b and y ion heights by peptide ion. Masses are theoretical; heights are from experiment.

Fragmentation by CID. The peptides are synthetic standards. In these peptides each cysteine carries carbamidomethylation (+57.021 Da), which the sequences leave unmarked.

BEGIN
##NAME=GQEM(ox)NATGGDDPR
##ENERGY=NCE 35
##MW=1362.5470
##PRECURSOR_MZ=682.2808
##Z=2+
ProductMz INTENSITY Annotation
 272.1717      88.5        y2
 315.1299       2.1        b3
 387.1987       6.9        y3
 394.6803       0.1     y8^2+
 462.1653       7.7        b4
 502.2256       3.6        y4
 525.2195       1.2    y10^2+
 559.2471      17.9        y5
 576.2083       4.4        b5
 589.7408      16.8    y11^2+
 616.2686      44.5        y6
 647.2454      19.7        b6
 653.7700       1.3    y12^2+
 717.3162      48.2        y7
 748.2930      11.0        b7
 788.3533      16.5        y8
 805.3145       3.6        b8
 862.3359       2.3        b9
 902.3962      15.1        y9
 977.3629      12.6       b10
1049.4316      11.8       y10
1092.3899     100.0       b11
1178.4742       9.9       y11
1189.4426       1.3       b12
END

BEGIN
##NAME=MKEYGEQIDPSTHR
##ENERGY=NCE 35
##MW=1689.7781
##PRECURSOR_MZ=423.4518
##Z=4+
ProductMz INTENSITY Annotation
 138.4134       0.2     y3^3+
 156.5926       0.2     y2^2+
 167.4240       0.6     y4^3+
 175.1190       2.6        y1
 195.0963       0.2     b3^2+
 207.1164       0.7     y3^2+
 238.1173       0.4     y6^3+
 250.6324       0.5     y4^2+
 260.1427       3.5        b2
 275.8120       2.4     y7^3+
 299.1588     100.0     y5^2+
 305.1387       0.9     b5^2+
 312.1779       6.3        y2
 318.4982       6.5     y8^3+
 356.6723      21.5     y6^2+
 361.5124       2.3     y9^3+
 369.6600      19.1     b6^2+
 380.5195       5.1    y10^3+
 389.1853       2.1        b3
 413.2143      36.7     y7^2+
 413.2256      36.7        y3
 433.6893       9.8     b7^2+
 434.8740       3.5    y11^3+
 477.2436      24.8     y8^2+
 490.2313       4.9     b8^2+
 500.2576       5.2        y4
 506.2294       1.4    b13^3+
 520.5865      51.0    y13^3+
 541.7649       2.9     y9^2+
 547.7448      84.4     b9^2+
 552.2487       5.6        b4
 570.2756       3.3    y10^2+
 596.2712       1.1    b10^2+
 597.3104       6.5        y5
 609.2701       2.6        b5
 639.7872       0.1    b11^2+
 651.8073       0.4    y11^2+
 690.3110       0.4    b12^2+
 712.3373       2.0        y6
 716.3286       1.0    y12^2+
 738.3127       5.2        b6
 780.3761       0.1    y13^2+
 825.4213       0.1        y7
 866.3713       4.4        b7
 979.4553       0.1        b8
END

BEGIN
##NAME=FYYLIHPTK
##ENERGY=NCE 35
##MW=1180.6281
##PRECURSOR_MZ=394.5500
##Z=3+
ProductMz INTENSITY Annotation
 147.1128       1.0        y1
 173.1103       1.1     y3^2+
 241.6397       1.1     y4^2+
 248.1605       0.5        y2
 298.1818       2.3     y5^2+
 311.1390      11.7        b2
 345.2133       6.4        y3
 354.7238       3.9     y6^2+
 419.2183       1.3     b6^2+
 436.2554     100.0     y7^2+
 474.2024       2.1        b3
 482.2722       3.3        y4
 517.7871      13.9     y8^2+
 518.2686      12.1     b8^2+
 587.2864       5.4        b4
 595.3562       9.9        y5
 700.3705       0.4        b5
 708.4403       2.3        y6
 837.4294       0.1        b6
 871.5036       0.1        y7
END

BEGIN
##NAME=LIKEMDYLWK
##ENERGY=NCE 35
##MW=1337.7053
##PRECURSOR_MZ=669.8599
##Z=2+
ProductMz INTENSITY Annotation
 227.1754       2.1        b2
 308.1804       0.3     b5^2+
 333.1921       6.0        y2
 355.2704       1.5        b3
 362.6869       0.2     y5^2+
 365.6938       0.3     b6^2+
 428.2071       0.9     y6^2+
 446.2762       2.0        y3
 447.2255       1.0     b7^2+
 484.3130       9.7        b4
 492.7284       1.2     y7^2+
 503.7675       1.0     b8^2+
 556.7759     100.0     y8^2+
 596.8072       3.1     b9^2+
 609.3395      41.9        y4
 613.3179      14.1     y9^2+
 615.3535       4.4        b5
 724.3665       6.4        y5
 730.3804      31.2        b6
 855.4069      16.3        y6
 893.4437       1.6        b7
 984.4495      36.7        y7
1006.5278       6.8        b8
1112.5444      20.6        y8
1192.6071       6.9        b9
1225.6285       0.3        y9
END

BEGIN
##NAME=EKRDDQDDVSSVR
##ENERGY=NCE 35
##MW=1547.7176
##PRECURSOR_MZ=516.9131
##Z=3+
ProductMz INTENSITY Annotation
 175.1190       3.0        y1
 181.1133       0.2     y3^2+
 224.6293       0.3     y4^2+
 258.1448       1.3        b2
 265.1401       0.9     b4^2+
 274.1635       3.5     y5^2+
 274.1874       3.5        y2
 322.6536       5.7     b5^2+
 331.6770       0.8     y6^2+
 361.2194      10.2        y3
 386.6828       3.4     b6^2+
 389.1905       0.6     y7^2+
 414.2459       1.4        b3
 444.1963      32.8     b7^2+
 448.2514      81.6        y4
 453.2198      10.4     y8^2+
 501.7098      33.7     b8^2+
 510.7332     100.0     y9^2+
 529.2729       8.5        b4
 547.3198      31.8        y5
 551.2440       8.1     b9^2+
 568.2467       1.3    y10^2+
 594.7600       1.4    b10^2+
 638.2760       1.5    b11^2+
 644.2998      10.4        b5
 646.2973       5.7    y11^2+
 662.3468      24.4        y6
 687.8102       2.0    b12^2+
 710.3448       0.2    y12^2+
 772.3584       1.6        b6
 777.3737      11.2        y7
 887.3854       2.0        b7
 905.4323       5.3        y8
1002.4123       0.6        b8
1020.4592       0.5        y9
1101.4807       0.3        b9
END

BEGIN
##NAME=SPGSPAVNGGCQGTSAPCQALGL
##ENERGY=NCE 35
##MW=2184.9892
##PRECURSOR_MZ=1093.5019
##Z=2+
ProductMz INTENSITY Annotation
 329.1456       3.1        b4
 373.2445       1.4        y4
 497.2354       3.0        b6
 501.3031       1.8        y5
 596.3038      11.5        b7
 661.3338       1.0        y6
 710.3468       7.3        b8
 758.3865      97.6        y7
 767.3682       1.4        b9
 824.3897       1.2       b10
 829.4236      30.5        y8
 916.4557      18.9        y9
 984.4203       7.6       b11
1017.5034       3.3       y10
1074.5248      10.2       y11
1112.4789       8.0       b12
1169.5004       3.9       b13
1202.5834       5.9       y12
1270.5481      16.0       b14
1357.5801      23.2       b15
1362.6140       3.5       y13
1419.6355       1.6       y14
1428.6172     100.0       b16
1476.6570       9.7       y15
1525.6699       0.3       b17
1590.7000      15.3       y16
1685.7007       3.2       b18
1689.7683       3.6       y17
1813.7592       5.0       b19
1857.8582      12.0       y19
1884.7963       1.6       b20
1944.8903       0.5       y20
END

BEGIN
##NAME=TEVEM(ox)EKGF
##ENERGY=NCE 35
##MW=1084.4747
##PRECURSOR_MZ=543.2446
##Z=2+
ProductMz INTENSITY Annotation
 166.0863       7.6        y1
 223.1077      12.8        y2
 231.0975      64.3        b2
 314.1440       0.1     y5^2+
 330.1660      15.1        b3
 351.2027       9.1        y3
 428.1995      24.6     y7^2+
 432.1944       4.0     b7^2+
 459.2086       8.0        b4
 460.7051      33.8     b8^2+
 480.2453      10.4        y4
 492.7208       2.4     y8^2+
 606.2440       5.4        b5
 627.2807      20.8        y5
 735.2866       8.7        b6
 756.3232      44.4        y6
 855.3917     100.0        y7
 863.3815      23.4        b7
 920.4030      16.0        b8
 984.4343       1.9        y8
END